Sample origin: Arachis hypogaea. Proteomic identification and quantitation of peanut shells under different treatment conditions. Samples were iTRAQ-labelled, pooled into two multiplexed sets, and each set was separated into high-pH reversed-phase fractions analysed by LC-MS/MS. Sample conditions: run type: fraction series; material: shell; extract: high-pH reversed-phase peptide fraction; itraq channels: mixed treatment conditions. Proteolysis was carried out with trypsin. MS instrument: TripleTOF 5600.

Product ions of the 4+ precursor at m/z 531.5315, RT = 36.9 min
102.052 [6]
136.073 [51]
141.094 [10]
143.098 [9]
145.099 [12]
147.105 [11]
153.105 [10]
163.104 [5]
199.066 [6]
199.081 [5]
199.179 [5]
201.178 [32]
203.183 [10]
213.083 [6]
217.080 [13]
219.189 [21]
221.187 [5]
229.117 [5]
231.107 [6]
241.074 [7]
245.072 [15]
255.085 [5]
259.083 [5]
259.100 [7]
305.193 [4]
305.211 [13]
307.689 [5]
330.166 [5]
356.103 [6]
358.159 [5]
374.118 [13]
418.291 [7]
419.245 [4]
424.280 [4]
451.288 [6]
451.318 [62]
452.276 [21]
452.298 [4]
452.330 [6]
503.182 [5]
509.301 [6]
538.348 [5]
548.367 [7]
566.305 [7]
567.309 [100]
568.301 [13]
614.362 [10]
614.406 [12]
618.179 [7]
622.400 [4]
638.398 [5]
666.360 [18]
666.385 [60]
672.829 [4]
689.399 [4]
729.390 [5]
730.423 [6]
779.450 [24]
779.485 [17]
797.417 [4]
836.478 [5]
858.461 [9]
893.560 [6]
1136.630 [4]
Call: [+304.2054]-FDVLIN[+0.9840]EEEDYK[+304.2054] (confidence 80%); else [+304.2054]-FDVLINEEEDYK[+304.2054] picked at isotope +1 (confidence 10%)
A deamidated peptide is hard to tell from a heavier isotope of the unmodified one.
Peak assignments under the best match:
567.31	b2+
451.32	y1+
666.39	b3+
779.45	b4+
452.28	b1+
374.12	internal N[+0.9840]EE
305.21	cleaved tag
858.46	y4+
358.16	internal IN[+0.9840]E
307.69	y2++
424.28	a1+
1136.63	b7+
672.83	y8++